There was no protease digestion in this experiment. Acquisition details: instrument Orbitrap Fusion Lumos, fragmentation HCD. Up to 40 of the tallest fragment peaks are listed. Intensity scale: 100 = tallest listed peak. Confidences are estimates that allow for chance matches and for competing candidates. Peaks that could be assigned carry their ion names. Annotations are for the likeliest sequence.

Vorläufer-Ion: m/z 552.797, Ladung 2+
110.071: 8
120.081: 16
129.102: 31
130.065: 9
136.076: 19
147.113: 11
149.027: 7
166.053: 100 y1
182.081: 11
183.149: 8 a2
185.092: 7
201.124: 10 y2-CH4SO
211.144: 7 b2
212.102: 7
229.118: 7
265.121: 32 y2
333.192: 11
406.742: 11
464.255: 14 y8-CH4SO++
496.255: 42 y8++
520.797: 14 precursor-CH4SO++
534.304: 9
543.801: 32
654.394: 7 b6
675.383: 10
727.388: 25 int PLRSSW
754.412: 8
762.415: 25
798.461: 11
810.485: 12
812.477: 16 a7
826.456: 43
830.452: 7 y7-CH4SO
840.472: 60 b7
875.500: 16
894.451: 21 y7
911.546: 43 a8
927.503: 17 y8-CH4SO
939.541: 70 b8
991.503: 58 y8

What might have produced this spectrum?
IPLRSSWVM[Oxidation]
Probability: 0.99
Other possibilities: none in contention